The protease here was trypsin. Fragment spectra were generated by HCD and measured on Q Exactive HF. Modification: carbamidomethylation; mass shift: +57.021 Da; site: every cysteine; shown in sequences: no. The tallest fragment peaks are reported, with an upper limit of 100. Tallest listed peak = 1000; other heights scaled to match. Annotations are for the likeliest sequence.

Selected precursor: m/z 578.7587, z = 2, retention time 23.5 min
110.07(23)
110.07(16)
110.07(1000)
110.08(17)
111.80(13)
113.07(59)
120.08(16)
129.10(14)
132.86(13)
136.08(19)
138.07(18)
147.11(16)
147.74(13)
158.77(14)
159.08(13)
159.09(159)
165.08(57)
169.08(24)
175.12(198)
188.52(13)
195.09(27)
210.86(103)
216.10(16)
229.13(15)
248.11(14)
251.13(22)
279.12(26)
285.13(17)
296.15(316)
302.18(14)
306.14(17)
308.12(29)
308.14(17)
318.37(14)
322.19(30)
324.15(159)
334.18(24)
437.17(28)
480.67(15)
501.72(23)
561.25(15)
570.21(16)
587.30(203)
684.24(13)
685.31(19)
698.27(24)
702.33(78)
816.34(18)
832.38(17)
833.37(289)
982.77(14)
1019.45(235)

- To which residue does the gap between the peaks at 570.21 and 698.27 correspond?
  Here the gap is 128.06, a match for glutamine (Q) with its residue mass of 128.06.

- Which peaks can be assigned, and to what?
  175.12 [y1 +R]; 322.19 [y2 +F]; 587.30 [y4 +QH]; 702.33 [y5 +D]; 833.37 [y6 +M]; 1019.45 [y7 +W]; 324.15 [b2 +HW]; 570.21 [b4 +MD]; 698.27 [b5 +Q]; 685.31 [y5-NH3]; 816.34 [y6-NH3]; 501.72 [y7-NH3^2]; 306.14 [b2-H2O]; 437.17 [b3-H2O]; 296.15 [a2]; 285.13 [internal HF]; 110.07 [imm(H)]; 120.08 [imm(F)]; 159.09 [imm(W)]

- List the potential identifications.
  1) HWMDQHFR (99%)